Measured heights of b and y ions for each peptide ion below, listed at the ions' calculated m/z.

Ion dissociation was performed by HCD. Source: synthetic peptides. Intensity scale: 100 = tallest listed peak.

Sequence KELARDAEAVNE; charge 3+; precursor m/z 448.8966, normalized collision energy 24
[
148.060 17 y1
262.103 11 y2
392.719 1 b7 2+
457.241 11 b8 2+
492.759 100 b9 2+
542.293 37 b10 2+
599.315 18 b11 2+
984.511 5 b9
]

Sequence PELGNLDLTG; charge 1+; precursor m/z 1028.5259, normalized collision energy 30
[
227.103 52 b2
340.187 50 b3
397.208 20 b4
511.251 56 b5
624.335 66 b6
739.362 100 b7
852.446 22 b8
]

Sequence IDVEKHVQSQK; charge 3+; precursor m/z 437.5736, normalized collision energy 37
[
147.113 57 y1
229.118 52 b2
275.171 15 y2
362.203 61 y3
363.698 37 y6 2+
427.746 20 y7 2+
490.262 54 y4
492.267 19 y8 2+
541.801 13 y9 2+
589.330 65 y5
599.315 26 y10 2+
726.389 100 y6
854.484 24 y7
983.527 19 y8
]

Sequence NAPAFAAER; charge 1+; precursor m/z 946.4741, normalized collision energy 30
[
175.119 100 y1
186.087 6 b2
283.140 15 b3
304.162 8 y2
354.177 18 b4
375.199 11 y3
446.236 11 y4
501.246 19 b5
572.283 18 b6
593.304 7 y5
643.320 11 b7
664.341 3 y6
761.394 21 y7
772.362 8 b8
832.431 9 y8
]

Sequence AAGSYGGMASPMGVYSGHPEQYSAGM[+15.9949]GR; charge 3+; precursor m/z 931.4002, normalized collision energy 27
[
143.081 8 b2
175.119 2 y1
200.103 6 b3
287.135 15 b4
436.197 3 y4
450.198 8 b5
507.220 4 b6
556.245 5 y10 2+
564.241 3 b7
594.266 4 y6
624.775 2 y11 2+
695.282 7 b8
696.802 5 y13 2+
757.330 4 y7
766.319 8 b9
778.333 15 y14 2+
827.868 3 y15 2+
853.351 7 b10
856.378 11 y16 2+
885.388 4 y8
921.898 4 y17 2+
970.425 100 y18 2+
1013.941 66 y19 2+
1014.431 70 y9
1049.459 60 y20 2+
1111.484 38 y10
1114.980 17 y21 2+
1143.490 29 y22 2+
1172.001 69 y23 2+
1248.543 3 y11
1253.533 19 y24 2+
1297.049 2 y25 2+
1305.564 5 y12
1325.560 3 y26 2+
1392.596 4 y13
1555.659 6 y14
1711.749 1 y16
]

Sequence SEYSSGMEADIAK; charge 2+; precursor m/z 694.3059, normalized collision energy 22
[
147.113 7 y1
217.082 92 b2
218.150 17 y2
331.234 7 y3
380.145 47 b3
446.261 9 y4
461.221 3 y9 2+
467.177 22 b4
504.737 1 y10 2+
517.298 13 y5
554.209 6 b5
586.269 100 y11 2+
611.231 4 b6
646.341 25 y6
650.790 2 y12 2+
742.271 5 b7
777.381 17 y7
834.403 65 y8
871.314 3 b8
921.435 75 y9
942.351 3 b9
1008.467 98 y10
1057.378 3 b10
1170.462 5 b11
1171.530 76 y11
1241.499 3 b12
]